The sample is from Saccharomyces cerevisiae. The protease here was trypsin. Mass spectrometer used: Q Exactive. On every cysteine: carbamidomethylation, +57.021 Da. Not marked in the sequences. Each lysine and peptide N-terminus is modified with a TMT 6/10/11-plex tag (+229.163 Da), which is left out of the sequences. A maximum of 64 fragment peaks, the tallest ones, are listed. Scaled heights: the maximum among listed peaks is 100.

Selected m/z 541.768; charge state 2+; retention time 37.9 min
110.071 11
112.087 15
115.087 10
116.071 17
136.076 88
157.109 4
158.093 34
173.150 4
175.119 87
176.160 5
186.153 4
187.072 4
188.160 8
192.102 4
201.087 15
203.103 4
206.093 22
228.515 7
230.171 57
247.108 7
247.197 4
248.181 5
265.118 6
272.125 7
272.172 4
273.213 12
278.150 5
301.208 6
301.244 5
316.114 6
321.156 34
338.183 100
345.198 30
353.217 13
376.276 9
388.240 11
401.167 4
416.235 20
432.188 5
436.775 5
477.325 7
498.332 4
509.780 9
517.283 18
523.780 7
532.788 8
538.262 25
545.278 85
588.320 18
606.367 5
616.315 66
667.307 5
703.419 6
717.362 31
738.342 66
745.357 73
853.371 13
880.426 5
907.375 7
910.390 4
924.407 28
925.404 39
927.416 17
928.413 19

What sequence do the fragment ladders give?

A neutral mass of 1081.521 Da follows from the precursor at m/z 541.768 with charge 2+.

We read the y series from the C-terminus, starting from water plus a proton (19.018):
y1 175.119: +156.101 = R
y2 338.183: +163.064 = Y
y4 538.262: +200.079 = possibly A + E
y5 667.307: +129.045 = E
y6 738.342: +71.035 = A
Delta (MH+ - last y): 344.19 = D with the terminal +229.16

b series, read from the N-terminus, starting from a proton (1.007):
b1 345.198: +344.191 = D with the terminal +229.16
b2 416.235: +71.037 = A
b3 545.278: +129.043 = E
b4 616.315: +71.037 = A
b5 745.357: +129.042 = E
Last b -> MH+ - H2O (whole peptide): 319.16 = possibly R + Y

The peptide that matches is DAEAEYR, with a calculated mass of 1081.524 Da.

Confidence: firm, 99%
Assignments:
112.087,immonium R-NH3
136.076,immonium Y
157.109,y1-H2O
158.093,y1-NH3
175.119,y1
201.087,internal-AE
230.171,whole tag
272.125,internal-AEA
321.156,y2-NH3
338.183,y2
345.198,b1
388.240,a2
401.167,internal-AEAE
416.235,b2
517.283,a3
538.262,y4
545.278,b3
588.320,a4
616.315,b4
667.307,y5
717.362,a5
738.342,y6
745.357,b5